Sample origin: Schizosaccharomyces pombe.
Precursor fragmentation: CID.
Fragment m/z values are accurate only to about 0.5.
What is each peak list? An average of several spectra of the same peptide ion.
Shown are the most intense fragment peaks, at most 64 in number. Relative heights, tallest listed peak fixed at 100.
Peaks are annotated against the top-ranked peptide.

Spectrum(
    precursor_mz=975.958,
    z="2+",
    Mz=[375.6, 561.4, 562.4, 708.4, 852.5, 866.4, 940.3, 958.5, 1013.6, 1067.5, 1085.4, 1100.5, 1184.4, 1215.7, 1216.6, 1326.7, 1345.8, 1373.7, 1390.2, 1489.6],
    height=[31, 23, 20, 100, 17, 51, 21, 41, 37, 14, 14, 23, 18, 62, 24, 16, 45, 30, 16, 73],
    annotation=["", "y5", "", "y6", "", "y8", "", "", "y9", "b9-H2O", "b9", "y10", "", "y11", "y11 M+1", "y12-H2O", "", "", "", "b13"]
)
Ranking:
- SENYLEDSFSAFVSSLR, probability 0.99
Modified residues: none | Elemental formula: C86H127N21O31 | Calculated monoisotopic mass: 1949.9007 Da | Explained intensity: 65% | Cleavages seen: 7 of 16